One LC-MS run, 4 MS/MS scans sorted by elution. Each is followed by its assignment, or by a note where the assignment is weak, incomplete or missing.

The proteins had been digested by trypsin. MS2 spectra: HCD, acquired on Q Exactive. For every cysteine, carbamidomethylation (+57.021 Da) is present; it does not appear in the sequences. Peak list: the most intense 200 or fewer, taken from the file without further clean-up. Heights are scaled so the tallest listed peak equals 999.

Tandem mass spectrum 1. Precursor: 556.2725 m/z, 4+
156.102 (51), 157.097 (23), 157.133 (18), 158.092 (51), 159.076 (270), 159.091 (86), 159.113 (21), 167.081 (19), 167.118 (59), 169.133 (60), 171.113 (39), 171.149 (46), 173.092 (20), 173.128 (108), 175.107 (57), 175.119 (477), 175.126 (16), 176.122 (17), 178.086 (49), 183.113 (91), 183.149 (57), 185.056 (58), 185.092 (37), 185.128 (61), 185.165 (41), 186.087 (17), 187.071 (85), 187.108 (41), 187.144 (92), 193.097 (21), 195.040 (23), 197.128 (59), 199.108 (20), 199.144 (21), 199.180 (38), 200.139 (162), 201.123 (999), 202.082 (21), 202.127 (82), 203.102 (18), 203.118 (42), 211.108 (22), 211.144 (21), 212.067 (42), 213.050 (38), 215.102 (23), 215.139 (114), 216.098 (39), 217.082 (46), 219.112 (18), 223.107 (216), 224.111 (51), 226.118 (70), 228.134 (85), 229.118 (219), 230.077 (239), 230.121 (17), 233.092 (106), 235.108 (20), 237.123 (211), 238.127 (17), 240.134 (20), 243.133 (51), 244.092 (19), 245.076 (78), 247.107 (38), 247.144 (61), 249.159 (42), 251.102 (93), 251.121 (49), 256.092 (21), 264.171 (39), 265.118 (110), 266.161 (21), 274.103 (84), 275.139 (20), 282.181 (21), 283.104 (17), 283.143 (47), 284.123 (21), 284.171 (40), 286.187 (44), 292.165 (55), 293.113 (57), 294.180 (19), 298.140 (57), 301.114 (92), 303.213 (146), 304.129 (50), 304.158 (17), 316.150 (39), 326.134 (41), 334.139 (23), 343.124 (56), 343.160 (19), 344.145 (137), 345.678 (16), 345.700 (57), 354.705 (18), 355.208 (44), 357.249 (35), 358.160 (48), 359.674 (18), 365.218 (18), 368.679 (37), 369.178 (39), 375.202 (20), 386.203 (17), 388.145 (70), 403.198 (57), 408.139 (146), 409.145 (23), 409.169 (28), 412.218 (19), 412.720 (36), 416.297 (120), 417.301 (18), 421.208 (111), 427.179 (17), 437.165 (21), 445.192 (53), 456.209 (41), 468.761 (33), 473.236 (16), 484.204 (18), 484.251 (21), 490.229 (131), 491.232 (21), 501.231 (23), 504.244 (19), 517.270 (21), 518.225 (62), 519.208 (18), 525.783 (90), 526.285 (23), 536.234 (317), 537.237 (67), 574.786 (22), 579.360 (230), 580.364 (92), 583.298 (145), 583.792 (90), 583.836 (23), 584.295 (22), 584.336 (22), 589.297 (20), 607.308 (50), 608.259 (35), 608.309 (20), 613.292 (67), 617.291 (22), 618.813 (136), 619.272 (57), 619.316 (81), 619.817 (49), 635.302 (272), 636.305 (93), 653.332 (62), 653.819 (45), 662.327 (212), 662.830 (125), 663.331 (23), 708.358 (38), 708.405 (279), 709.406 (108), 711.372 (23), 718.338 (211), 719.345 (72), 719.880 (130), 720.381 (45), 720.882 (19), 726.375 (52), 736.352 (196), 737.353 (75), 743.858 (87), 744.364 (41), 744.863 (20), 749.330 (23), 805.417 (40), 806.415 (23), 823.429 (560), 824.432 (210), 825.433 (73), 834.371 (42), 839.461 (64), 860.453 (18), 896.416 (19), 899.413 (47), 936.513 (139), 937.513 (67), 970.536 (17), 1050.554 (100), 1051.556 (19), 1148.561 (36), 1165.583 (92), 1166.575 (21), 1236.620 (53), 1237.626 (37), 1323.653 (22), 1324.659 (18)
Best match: KYEDVTYSADNLDKYLQ(deam)R (0.95)
Precursor neutral mass: 2221.061 Da
Assignments: 158.092 is y1-NH3; 175.119 is y1; 176.122 is y1+i; 211.108 is b3(2+); 256.092 is internal SAD-H2O; 264.171 is a2; 274.103 is internal SAD; 275.139 is b2-NH3; 292.165 is b2; 298.140 is internal DVT-H2O; 301.114 is internal ADN; 304.158 is y2; 316.150 is internal DVT; 326.134 is internal EDV-H2O; 343.160 is internal DNL; 344.145 is internal EDV; 354.705 is y5(2+); 359.674 is b6-H2O(2+); 368.679 is b6(2+); 388.145 is internal SADN; 403.198 is b3-H2O; 408.139 is internal YED; 409.145 is internal YED+i; 412.218 is y6(2+); 421.208 is b3; 437.165 is internal YSAD; 445.192 is internal EDVT; 468.761 is y7(2+); 517.270 is y8-NH3(2+); 518.225 is b4-H2O; 519.208 is b4-NH3; 525.783 is y8(2+); 526.285 is y8(2+)+i; 536.234 is b4; 537.237 is b4+i; 574.786 is y9-NH3(2+); 583.298 is y9(2+); 607.308 is a5; 608.309 is a5+i; 617.291 is b5-H2O; 618.813 is y10(2+); 619.316 is y10(2+)+i; 619.817 is y10(2+)+2i; 635.302 is b5; 636.305 is b5+i; 653.819 is y11-NH3(2+); 662.327 is y11(2+); 662.830 is y11(2+)+i; 663.331 is y11(2+)+2i; 708.358 is a6; 708.405 is y5; 709.406 is y5+i; 718.338 is b6-H2O; 719.345 is b6-H2O+i; 736.352 is b6; 737.353 is b6+i; 743.858 is y12(2+); 744.364 is y12(2+)+i; 744.863 is y12(2+)+2i; 805.417 is y6-H2O; 806.415 is y6-H2O+i; 823.429 is y6; 824.432 is y6+i; 825.433 is y6+2i; 899.413 is b7; 936.513 is y7; 937.513 is y7+i; 1050.554 is y8; 1051.556 is y8+i; 1148.561 is y9-NH3; 1165.583 is y9; 1236.620 is y10; 1237.626 is y10+i; 1323.653 is y11; 1324.659 is y11+i

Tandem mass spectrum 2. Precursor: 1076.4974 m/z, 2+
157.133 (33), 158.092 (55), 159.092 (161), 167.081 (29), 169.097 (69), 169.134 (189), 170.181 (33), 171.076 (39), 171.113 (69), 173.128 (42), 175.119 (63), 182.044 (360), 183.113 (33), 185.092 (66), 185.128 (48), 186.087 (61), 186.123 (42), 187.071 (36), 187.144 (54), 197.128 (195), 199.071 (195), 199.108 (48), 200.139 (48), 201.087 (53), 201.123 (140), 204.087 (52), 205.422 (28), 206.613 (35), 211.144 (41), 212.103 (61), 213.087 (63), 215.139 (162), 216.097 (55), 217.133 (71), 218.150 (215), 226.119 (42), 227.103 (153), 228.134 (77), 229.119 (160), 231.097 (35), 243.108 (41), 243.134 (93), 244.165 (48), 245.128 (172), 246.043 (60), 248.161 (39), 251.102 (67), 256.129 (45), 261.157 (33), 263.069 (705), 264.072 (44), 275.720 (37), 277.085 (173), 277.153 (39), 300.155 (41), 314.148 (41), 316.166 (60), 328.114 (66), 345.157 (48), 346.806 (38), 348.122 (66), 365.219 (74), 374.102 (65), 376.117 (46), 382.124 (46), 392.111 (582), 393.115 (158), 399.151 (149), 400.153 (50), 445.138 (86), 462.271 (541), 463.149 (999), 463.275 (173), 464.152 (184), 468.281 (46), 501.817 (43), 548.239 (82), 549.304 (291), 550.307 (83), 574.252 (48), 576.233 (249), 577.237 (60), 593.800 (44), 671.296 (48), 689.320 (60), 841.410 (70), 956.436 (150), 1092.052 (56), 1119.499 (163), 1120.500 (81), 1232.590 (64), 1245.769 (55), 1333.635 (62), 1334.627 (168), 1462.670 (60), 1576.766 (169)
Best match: DM(ox)EAILETIYDYESPFAK with an M+1 precursor (0.99)
Precursor neutral mass: 2150.980 Da (M+1 peak)
Assignments: 157.133 is internal AI-CO; 167.081 is internal SP-H2O; 185.092 is internal SP; 185.128 is internal AI; 187.144 is internal TI-CO; 197.128 is internal TI-H2O; 199.071 is b2-CH4SO; 200.139 is y2-H2O; 201.087 is internal EA; 201.123 is y2-NH3; 213.087 is internal ET-H2O; 215.139 is internal TI; 217.133 is internal PF-CO; 218.150 is y2; 231.097 is internal ET; 243.134 is internal LE; 245.128 is internal PF; 263.069 is b2; 264.072 is b2+i; 277.085 is internal M(ox)E; 277.153 is internal IY; 316.166 is internal PFA; 328.114 is b3-CH4SO; 348.122 is internal M(ox)EA; 365.219 is y3; 374.102 is b3-H2O; 392.111 is b3; 393.115 is b3+i; 399.151 is b4-CH4SO; 400.153 is b4-CH4SO+i; 445.138 is b4-H2O; 462.271 is y4; 463.149 is b4; 463.275 is y4+i; 464.152 is b4+i; 548.239 is a5; 549.304 is y5; 550.307 is y5+i; 576.233 is b5; 577.237 is b5+i; 689.320 is b6; 841.410 is y7; 956.436 is y8; 1119.499 is y9; 1120.500 is y9+i; 1232.590 is y10; 1333.635 is y11; 1334.627 is y11+i; 1462.670 is y12

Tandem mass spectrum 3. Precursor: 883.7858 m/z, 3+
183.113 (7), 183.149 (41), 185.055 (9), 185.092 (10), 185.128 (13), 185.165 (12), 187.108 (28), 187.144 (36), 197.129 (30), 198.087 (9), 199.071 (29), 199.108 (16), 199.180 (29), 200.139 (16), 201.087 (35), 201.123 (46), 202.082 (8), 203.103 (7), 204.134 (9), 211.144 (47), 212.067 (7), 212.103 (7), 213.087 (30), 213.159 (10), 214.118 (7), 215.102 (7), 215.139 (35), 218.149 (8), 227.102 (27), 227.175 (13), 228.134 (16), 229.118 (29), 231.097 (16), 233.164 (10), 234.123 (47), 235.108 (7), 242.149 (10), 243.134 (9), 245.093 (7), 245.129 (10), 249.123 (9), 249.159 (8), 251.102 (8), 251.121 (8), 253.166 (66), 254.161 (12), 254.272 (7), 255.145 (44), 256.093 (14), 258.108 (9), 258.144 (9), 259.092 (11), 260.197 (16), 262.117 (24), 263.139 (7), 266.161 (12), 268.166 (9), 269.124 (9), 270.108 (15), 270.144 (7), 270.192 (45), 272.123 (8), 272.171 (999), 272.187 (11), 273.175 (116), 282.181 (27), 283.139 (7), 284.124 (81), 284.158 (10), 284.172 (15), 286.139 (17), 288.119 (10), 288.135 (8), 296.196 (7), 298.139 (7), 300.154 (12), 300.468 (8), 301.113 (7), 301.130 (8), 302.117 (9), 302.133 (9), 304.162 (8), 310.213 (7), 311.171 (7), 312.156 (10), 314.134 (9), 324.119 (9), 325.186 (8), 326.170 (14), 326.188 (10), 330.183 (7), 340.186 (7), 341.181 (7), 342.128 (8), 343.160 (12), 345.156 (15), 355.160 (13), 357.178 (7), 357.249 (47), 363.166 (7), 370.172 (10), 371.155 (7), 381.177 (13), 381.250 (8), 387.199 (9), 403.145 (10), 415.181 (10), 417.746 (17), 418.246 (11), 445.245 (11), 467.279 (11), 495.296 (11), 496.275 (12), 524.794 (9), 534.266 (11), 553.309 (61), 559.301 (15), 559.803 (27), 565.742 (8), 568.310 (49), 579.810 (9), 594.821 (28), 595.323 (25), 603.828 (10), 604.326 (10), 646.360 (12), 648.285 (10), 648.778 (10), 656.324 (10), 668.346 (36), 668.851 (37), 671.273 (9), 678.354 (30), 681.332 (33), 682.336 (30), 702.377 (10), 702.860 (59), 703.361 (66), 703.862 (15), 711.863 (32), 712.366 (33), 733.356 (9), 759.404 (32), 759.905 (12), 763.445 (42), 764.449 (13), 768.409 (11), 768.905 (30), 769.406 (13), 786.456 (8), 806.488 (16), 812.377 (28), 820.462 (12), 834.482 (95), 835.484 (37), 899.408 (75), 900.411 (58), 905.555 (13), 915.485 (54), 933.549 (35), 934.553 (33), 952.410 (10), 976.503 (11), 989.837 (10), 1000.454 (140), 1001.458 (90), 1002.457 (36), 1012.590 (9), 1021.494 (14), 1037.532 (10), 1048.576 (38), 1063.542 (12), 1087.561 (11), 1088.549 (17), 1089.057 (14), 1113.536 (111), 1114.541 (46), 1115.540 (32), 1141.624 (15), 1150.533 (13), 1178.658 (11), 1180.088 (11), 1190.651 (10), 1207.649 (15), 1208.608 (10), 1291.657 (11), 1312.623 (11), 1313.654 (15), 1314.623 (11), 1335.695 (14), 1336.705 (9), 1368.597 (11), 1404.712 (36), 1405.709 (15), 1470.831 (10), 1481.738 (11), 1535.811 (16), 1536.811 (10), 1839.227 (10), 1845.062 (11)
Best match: IRPGEPLAVDSAESLITSMFFDPR with an M+1 precursor (0.99)
Precursor neutral mass: 2648.336 Da (M+1 peak)
Assignments: 183.113 is internal SL-H2O; 183.149 is internal PL-CO; 185.092 is internal DP-CO; 185.128 is internal LA; 187.108 is internal VD-CO; 187.144 is internal IT-CO; 197.129 is internal IT-H2O; 199.108 is internal EP-CO; 199.180 is internal LI-CO; 201.087 is internal AE; 201.123 is internal SL; 211.144 is internal PL; 213.087 is internal DP; 215.102 is internal VD; 215.139 is internal IT; 227.102 is internal EP; 227.175 is internal LI; 253.166 is b2-NH3; 254.161 is y2-H2O; 255.145 is y2-NH3; 270.108 is internal SAE-H2O; 270.192 is b2; 272.171 is y2; 273.175 is y2+i; 282.181 is internal PLA; 284.124 is internal PGE; 286.139 is internal AVD; 288.119 is internal SAE; 302.133 is internal VDS; 340.186 is internal EPL; 370.172 is y3-NH3; 381.177 is internal PGEP; 381.250 is internal PLAV; 387.199 is y3; 403.145 is internal DSAE; 417.746 is b8(2+); 418.246 is b8(2+)+i; 467.279 is b9(2+); 496.275 is internal PLAVD; 524.794 is b10(2+); 534.266 is y4; 553.309 is b5; 559.301 is b11-H2O(2+); 559.803 is b11-H2O(2+)+i; 568.310 is b11(2+); 594.821 is b12-H2O(2+); 595.323 is b12-H2O(2+)+i; 603.828 is b12(2+); 604.326 is b12(2+)+i; 668.346 is b13(2+); 668.851 is b13(2+)+i; 681.332 is y5; 682.336 is y5+i; 702.860 is b14-H2O(2+); 703.361 is b14-H2O(2+)+i; 703.862 is b14-H2O(2+)+2i; 711.863 is b14(2+); 712.366 is b14(2+)+i; 759.404 is b15-H2O(2+); 759.905 is b15-H2O(2+)+i; 763.445 is b7; 764.449 is b7+i; 768.409 is b15(2+); 768.905 is b15(2+)+i; 769.406 is b15(2+)+2i; 806.488 is a8; 812.377 is y6; 834.482 is b8; 835.484 is b8+i; 899.408 is y7; 900.411 is y7+i; 905.555 is a9; 933.549 is b9; 934.553 is b9+i; 1000.454 is y8; 1001.458 is y8+i; 1002.457 is y8+2i; 1048.576 is b10; 1113.536 is y9; 1114.541 is y9+i; 1115.540 is y9+2i; 1180.088 is b22-H2O(2+); 1208.608 is y10-H2O; 1313.654 is y11; 1335.695 is b13; 1336.705 is b13+i; 1404.712 is b14-H2O; 1405.709 is b14-H2O+i; 1535.811 is b15; 1536.811 is b15+i

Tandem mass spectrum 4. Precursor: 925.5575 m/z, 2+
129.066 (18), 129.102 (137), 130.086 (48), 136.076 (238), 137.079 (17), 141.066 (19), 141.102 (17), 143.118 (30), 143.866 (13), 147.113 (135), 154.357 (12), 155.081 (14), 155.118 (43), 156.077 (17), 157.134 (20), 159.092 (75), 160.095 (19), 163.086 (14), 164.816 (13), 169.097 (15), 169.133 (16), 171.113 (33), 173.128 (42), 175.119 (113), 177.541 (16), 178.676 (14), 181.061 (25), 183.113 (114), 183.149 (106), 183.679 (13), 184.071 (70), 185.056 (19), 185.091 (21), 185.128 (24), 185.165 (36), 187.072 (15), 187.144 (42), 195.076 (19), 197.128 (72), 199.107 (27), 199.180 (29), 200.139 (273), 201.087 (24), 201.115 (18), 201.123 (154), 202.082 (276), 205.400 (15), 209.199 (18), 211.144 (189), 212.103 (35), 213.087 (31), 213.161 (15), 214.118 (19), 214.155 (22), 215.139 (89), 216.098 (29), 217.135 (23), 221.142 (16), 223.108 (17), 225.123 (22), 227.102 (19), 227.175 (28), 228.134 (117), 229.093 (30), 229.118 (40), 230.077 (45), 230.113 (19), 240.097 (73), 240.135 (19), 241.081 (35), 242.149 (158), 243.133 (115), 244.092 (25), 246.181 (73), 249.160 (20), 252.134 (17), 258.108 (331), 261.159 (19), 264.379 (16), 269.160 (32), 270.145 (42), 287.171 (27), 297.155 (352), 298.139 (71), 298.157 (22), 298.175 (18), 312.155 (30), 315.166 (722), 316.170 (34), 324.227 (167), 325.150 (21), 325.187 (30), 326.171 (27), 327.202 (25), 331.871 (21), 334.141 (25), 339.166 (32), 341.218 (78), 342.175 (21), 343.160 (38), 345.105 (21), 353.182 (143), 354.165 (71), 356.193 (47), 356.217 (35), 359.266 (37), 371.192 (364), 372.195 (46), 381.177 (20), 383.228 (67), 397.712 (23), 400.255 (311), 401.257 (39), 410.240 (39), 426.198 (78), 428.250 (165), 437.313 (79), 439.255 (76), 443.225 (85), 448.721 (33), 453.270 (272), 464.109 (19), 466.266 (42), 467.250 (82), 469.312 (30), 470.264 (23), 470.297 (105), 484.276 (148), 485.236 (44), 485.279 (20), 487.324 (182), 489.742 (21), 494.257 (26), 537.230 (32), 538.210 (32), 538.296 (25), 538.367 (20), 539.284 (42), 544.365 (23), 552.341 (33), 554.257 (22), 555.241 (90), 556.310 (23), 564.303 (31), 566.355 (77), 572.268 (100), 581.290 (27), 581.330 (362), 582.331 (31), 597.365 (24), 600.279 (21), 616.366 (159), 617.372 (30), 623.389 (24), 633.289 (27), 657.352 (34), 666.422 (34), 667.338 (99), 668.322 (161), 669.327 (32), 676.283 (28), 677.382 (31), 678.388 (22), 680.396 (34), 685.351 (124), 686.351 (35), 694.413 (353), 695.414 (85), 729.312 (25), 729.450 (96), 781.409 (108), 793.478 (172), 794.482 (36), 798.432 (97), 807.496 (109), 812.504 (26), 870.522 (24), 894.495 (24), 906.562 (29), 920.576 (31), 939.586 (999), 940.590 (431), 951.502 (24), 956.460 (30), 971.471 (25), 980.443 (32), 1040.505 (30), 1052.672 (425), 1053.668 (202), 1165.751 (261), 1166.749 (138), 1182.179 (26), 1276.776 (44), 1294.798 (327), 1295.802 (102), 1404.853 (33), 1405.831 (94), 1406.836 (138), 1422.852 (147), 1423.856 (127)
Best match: no peptide assigned
Precursor neutral mass: 1849.100 Da